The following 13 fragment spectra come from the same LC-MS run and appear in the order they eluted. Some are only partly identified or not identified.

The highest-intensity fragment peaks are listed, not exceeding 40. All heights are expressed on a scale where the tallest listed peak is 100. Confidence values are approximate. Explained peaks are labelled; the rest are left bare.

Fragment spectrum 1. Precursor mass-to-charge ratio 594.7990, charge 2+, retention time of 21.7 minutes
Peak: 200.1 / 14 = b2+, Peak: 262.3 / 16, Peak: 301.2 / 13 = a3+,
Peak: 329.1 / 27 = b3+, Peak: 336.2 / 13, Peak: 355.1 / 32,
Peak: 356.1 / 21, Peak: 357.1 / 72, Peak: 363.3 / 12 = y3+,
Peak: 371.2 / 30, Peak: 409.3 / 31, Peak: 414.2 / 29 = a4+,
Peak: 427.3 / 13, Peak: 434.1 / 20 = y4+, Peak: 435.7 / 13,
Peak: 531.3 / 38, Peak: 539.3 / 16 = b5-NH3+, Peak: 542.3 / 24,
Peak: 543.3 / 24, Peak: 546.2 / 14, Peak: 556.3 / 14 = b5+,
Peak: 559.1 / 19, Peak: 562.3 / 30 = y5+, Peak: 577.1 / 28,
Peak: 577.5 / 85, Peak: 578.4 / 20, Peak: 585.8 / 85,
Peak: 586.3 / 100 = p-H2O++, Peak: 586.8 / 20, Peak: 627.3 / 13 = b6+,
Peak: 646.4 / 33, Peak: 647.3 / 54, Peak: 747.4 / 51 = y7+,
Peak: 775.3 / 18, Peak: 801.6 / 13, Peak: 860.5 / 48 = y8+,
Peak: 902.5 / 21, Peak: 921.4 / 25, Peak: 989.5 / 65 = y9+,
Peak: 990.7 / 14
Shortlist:
#1 AQELNAQATSR: near certain
Molecular formula: C47H81N17O19
Precursor mass error: -5.1 ppm

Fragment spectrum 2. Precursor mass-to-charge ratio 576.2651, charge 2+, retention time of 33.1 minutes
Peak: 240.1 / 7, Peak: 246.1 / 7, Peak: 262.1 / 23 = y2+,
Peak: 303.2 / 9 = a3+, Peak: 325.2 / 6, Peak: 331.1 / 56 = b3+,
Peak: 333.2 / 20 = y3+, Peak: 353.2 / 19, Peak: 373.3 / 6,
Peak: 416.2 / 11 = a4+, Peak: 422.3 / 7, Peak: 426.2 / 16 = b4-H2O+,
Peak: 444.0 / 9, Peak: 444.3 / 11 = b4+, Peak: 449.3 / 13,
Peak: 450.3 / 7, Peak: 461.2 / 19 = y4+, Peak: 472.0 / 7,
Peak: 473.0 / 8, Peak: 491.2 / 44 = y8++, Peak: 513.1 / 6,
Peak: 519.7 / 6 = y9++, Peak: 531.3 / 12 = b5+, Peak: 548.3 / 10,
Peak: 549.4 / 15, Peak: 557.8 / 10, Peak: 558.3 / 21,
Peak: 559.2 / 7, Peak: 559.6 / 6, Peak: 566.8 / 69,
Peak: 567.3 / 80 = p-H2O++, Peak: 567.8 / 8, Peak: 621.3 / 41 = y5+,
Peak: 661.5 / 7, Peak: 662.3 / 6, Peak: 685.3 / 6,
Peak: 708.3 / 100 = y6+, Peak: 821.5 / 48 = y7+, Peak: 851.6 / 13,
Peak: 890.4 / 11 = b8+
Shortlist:
#1 LGC(+57.02)LSC(+57.02)QASR: near certain
Molecular formula: C44H78N16O16S2
Precursor mass error: -5.8 ppm

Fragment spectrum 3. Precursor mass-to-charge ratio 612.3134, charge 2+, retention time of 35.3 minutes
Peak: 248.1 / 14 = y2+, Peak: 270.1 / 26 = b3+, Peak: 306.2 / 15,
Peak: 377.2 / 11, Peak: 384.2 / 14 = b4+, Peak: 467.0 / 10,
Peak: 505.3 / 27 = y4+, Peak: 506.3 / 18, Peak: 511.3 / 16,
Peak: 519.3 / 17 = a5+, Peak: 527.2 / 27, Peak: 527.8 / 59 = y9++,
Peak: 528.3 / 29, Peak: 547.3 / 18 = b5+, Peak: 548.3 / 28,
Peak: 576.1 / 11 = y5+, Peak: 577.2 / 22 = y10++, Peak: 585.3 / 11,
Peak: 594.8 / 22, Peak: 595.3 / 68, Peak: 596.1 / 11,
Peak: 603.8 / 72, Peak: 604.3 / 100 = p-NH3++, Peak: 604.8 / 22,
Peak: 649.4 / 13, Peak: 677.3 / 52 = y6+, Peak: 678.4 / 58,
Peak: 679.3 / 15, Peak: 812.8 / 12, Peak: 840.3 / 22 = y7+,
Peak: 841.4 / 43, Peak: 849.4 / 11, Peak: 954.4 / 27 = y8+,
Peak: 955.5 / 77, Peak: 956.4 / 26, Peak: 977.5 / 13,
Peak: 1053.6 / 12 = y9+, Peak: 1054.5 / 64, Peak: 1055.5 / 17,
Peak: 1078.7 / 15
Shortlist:
#1 AVVNYTAEQTK: near certain
Molecular formula: C53H86N14O19
Precursor mass error: -5.8 ppm

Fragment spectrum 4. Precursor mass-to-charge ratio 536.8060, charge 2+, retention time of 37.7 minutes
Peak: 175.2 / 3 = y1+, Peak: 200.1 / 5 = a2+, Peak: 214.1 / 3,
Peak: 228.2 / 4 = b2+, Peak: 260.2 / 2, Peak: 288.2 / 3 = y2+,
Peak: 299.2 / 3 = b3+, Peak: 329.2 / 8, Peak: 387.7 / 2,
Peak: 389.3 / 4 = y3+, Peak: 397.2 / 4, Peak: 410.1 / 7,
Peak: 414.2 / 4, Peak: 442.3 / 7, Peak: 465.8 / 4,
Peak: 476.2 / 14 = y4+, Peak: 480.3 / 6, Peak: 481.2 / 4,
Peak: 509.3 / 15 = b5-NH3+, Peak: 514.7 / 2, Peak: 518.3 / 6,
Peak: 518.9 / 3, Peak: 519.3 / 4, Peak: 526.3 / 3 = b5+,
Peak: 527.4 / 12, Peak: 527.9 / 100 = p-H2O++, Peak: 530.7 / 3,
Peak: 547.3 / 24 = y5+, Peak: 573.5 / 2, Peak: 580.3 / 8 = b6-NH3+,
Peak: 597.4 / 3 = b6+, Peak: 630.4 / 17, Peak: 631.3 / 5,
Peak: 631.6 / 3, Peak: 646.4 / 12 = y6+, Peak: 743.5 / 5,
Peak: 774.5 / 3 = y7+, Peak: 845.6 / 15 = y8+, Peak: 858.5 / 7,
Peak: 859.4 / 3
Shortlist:
#1 QVAQVASTIR: near certain
Molecular formula: C45H81N15O15
Precursor mass error: -5.8 ppm

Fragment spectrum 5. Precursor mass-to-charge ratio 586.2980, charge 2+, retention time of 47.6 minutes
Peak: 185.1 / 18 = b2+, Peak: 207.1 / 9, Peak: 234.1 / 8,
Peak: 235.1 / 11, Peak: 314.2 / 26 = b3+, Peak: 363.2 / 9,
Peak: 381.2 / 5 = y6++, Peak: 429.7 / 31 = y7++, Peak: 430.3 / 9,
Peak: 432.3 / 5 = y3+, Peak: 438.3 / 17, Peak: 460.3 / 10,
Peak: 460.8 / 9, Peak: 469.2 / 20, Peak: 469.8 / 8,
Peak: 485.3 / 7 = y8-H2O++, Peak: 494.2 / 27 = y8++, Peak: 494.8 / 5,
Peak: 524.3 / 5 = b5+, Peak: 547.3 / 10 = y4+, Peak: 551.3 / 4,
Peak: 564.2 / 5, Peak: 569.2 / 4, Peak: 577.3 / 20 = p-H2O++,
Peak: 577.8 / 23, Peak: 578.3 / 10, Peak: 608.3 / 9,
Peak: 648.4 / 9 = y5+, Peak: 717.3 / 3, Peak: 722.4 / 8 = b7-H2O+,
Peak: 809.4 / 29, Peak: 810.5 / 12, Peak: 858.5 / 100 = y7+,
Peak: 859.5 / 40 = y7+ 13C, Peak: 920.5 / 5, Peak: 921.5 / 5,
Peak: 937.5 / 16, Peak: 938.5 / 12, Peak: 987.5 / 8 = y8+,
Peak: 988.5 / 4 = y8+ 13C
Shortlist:
#1 ALEPLTDEQR: near certain
Molecular formula: C49H82N14O19
Precursor mass error: -5.6 ppm

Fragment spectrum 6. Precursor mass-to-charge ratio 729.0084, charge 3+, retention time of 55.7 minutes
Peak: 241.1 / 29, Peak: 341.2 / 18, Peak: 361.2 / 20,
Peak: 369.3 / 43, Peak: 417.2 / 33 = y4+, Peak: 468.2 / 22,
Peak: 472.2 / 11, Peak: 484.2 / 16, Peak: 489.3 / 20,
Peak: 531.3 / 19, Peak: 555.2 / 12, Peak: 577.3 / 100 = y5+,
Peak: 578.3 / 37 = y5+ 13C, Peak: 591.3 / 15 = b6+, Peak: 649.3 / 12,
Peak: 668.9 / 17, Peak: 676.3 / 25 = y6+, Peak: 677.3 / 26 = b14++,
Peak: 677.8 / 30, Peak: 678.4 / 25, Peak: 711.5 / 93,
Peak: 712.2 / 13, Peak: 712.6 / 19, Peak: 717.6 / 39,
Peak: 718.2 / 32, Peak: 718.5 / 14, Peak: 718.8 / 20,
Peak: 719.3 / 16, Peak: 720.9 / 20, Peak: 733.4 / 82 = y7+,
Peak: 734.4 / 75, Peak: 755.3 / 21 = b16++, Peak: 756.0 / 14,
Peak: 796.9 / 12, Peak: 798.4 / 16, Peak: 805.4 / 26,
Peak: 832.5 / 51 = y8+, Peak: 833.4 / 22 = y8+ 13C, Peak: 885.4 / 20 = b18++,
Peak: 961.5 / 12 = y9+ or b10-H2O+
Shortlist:
#1 LHGIAVGNGC(+57.02)SGTEVGVC(+57.02)GGQR: very likely
Molecular formula: C87H145N31O31S2
Precursor mass error: -6.0 ppm

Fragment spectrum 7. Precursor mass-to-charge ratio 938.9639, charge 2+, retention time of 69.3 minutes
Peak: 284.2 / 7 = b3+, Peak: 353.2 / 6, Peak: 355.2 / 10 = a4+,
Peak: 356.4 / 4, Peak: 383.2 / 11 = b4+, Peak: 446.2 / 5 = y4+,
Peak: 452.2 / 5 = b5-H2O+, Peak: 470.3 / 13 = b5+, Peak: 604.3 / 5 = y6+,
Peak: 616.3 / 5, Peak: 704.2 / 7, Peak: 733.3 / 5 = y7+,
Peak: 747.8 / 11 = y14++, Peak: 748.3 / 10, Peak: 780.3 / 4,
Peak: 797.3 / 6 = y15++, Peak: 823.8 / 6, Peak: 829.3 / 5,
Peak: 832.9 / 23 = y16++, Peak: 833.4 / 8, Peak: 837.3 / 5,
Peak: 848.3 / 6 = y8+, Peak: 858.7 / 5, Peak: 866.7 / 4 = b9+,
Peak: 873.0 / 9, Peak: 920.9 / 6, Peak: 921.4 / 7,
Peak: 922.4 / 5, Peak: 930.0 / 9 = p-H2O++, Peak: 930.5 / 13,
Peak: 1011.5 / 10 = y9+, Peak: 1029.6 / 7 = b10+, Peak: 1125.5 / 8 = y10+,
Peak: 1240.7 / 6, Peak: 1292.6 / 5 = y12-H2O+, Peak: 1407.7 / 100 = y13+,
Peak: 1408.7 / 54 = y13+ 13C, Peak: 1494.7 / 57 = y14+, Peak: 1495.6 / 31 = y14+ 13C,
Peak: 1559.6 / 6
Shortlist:
#1 IVAVSPANNYDEGTGELK: near certain
Molecular formula: C81H129N21O30
Precursor mass error: -4.4 ppm

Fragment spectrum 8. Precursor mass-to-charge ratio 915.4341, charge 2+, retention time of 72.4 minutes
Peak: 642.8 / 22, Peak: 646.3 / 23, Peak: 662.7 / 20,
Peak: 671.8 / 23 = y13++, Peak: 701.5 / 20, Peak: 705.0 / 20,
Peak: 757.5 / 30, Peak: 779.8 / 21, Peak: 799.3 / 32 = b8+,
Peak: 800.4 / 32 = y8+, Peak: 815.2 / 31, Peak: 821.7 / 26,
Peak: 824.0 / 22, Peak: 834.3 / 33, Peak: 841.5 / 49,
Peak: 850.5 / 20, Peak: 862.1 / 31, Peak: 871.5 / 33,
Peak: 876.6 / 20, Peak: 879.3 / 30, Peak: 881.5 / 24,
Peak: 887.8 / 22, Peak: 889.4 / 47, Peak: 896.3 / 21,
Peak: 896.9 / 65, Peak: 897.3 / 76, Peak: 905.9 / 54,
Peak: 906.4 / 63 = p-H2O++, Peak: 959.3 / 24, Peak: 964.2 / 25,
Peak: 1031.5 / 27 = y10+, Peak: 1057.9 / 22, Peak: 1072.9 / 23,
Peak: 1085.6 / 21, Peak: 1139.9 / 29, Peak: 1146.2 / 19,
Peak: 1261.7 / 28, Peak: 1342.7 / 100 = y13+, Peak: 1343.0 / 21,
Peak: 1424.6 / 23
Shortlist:
#1 EATGEPVDAC(+57.02)EAGGLVVR: very likely
Molecular formula: C75H124N22O29S
Precursor mass error: -4.9 ppm

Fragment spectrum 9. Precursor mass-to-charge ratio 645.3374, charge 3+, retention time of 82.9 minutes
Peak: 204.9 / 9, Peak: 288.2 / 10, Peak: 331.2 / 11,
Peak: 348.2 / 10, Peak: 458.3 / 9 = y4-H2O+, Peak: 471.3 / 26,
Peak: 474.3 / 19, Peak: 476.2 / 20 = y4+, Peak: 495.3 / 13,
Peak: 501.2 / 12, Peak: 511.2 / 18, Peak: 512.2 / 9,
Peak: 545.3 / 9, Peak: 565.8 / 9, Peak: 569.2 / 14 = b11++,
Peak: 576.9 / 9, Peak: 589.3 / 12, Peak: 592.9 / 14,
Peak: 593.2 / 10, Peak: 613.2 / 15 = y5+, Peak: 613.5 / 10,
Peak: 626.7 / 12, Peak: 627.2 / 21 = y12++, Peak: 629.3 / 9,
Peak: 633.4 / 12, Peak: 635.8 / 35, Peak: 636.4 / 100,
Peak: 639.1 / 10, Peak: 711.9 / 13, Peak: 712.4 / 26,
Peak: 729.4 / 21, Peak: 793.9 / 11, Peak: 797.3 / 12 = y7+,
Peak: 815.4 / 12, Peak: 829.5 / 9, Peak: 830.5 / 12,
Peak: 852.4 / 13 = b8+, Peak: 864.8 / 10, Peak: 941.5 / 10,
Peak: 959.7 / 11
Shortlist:
#1 RLPGEEAVVDAALHETAR: very likely
Molecular formula: C82H136N26O28
Precursor mass error: -5.9 ppm

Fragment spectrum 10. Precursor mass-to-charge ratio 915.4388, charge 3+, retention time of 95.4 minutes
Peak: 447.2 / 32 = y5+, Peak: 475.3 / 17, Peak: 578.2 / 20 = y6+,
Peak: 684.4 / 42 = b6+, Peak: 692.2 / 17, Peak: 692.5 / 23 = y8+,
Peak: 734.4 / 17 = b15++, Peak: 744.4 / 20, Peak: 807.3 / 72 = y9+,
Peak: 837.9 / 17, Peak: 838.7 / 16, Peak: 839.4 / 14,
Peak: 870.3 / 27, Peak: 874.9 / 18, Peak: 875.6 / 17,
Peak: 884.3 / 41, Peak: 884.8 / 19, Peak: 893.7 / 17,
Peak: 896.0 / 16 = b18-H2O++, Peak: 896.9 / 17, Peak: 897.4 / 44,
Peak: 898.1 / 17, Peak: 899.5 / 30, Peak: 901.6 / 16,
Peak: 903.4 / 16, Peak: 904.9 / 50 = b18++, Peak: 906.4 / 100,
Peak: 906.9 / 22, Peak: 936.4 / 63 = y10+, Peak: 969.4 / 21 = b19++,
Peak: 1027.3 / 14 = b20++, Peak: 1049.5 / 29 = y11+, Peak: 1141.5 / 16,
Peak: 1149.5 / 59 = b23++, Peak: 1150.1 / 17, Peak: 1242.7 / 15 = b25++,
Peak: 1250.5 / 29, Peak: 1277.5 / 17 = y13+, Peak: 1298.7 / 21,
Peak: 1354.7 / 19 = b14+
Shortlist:
#1 VDAELRPPSSSSGAIDLLEDGGMGEGGK: very likely
Molecular formula: C113H186N32O45S
Precursor mass error: -0.9 ppm

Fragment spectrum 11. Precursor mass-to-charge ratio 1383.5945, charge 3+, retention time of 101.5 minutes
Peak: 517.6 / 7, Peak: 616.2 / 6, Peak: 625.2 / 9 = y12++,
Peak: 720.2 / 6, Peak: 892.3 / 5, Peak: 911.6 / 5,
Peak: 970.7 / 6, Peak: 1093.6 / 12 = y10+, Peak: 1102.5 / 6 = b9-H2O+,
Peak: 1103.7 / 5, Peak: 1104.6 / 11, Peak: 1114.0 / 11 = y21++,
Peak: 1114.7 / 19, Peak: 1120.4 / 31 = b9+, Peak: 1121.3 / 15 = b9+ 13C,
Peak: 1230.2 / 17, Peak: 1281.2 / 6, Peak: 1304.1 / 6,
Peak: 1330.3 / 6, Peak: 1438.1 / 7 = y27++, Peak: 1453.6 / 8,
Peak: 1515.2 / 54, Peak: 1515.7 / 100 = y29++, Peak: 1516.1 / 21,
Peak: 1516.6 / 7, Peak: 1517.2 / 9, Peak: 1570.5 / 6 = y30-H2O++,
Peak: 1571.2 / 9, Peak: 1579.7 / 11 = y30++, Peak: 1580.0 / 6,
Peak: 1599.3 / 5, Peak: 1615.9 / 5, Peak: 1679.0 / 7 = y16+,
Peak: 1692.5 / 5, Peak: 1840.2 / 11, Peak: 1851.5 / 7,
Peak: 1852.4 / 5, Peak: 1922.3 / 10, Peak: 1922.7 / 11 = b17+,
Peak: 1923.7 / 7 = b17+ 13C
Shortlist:
#1 DC(+57.02)NDVDC(+57.02)LQPGDC(+57.02)AAC(+57.02)APYAGC(+57.02)NPFAGVKPSTVYTVAK: toss-up

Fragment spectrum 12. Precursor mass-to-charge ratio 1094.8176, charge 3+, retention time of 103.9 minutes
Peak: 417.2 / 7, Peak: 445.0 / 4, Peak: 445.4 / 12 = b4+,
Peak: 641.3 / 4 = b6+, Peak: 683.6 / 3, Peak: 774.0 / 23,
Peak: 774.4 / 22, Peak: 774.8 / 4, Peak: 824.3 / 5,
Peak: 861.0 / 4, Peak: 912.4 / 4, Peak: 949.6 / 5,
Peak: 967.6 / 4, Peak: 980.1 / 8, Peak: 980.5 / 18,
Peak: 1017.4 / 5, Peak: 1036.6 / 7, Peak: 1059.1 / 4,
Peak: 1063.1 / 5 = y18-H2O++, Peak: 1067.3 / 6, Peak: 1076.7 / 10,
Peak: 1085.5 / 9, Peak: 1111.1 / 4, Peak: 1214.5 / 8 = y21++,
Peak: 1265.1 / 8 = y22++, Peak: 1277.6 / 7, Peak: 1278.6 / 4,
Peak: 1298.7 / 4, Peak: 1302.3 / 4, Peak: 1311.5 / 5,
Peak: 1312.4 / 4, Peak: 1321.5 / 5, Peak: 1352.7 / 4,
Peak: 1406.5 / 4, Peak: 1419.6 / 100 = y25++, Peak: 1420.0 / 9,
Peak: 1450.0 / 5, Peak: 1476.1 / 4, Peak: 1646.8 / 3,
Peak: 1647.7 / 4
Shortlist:
#1 APYIPVITSPTDTSNFEHYDDEGGEDWAR: very likely
Molecular formula: C145H204N36O52
Precursor mass error: -3.5 ppm

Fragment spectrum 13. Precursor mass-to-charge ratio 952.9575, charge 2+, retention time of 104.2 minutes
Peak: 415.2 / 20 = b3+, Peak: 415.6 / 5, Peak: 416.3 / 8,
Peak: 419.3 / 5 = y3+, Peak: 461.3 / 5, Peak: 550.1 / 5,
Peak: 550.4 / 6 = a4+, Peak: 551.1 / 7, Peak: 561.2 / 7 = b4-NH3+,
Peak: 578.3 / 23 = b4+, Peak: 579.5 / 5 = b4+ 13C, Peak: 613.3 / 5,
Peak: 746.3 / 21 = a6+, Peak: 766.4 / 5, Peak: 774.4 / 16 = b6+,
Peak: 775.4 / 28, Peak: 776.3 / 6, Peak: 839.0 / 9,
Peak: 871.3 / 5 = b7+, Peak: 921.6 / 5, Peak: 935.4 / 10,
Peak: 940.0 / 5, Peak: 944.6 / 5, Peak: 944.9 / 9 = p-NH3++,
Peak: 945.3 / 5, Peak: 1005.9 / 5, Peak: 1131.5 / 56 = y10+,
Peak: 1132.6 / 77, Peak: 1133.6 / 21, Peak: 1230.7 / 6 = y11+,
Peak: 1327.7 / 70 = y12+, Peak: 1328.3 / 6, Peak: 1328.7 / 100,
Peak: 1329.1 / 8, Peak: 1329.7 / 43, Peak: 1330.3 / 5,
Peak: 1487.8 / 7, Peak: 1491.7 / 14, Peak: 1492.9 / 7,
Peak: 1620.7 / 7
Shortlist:
#1 WVEYPVPSGTWAIEDR: very likely
Molecular formula: C89H125N21O26
Precursor mass error: -5.3 ppm

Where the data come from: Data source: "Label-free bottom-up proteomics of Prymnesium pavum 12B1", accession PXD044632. The sample comes from Prymnesium parvum. Sample details: strain: 12B1; material: lyophilized cell pellet; extract: tryptic peptides (urea/SDS lysate). Protease: trypsin. Measured on Orbitrap Fusion (CID). MS2 resolution: low (0.5 m/z tolerance).